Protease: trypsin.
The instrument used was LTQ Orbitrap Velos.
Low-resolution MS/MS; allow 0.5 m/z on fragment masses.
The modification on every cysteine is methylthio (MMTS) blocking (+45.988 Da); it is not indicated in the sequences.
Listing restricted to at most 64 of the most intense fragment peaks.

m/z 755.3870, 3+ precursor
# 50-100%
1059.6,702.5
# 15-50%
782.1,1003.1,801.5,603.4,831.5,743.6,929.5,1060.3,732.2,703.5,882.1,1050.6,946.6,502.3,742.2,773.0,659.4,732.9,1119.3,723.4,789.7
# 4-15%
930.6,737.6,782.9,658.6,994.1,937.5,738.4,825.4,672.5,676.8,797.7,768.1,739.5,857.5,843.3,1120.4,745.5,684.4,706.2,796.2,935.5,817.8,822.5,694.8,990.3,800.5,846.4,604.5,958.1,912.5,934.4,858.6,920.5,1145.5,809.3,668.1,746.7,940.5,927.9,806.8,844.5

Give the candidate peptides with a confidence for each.
KGFCFITFESEQVVTELLK (fairly confident)

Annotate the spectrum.
y4 502.3 | y5 603.4 | y6 702.5 | y7 801.5 | y8 929.5 | b6 742.2 | b7 843.3 | b8 990.3 | b13 2+ 782.1 | b14 2+ 831.5 | b15 2+ 882.1 | b16 2+ 946.6 | b17 2+ 1003.1 | b18 2+ 1059.6 | y5 M+1 604.5 | y6 M+1 703.5 | y8 M+1 930.6

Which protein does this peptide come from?
RRM domain-containing protein (BEMITA_LOCUS4238, A0A9P0A3G1), residues 163 to 181.

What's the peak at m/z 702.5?
mz=702.5; ion=y6; description=the last 6 residues (VTELLK), charge 1+

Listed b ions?
b6, b7, b8, b13, b14, b15, b16, b17 and b18.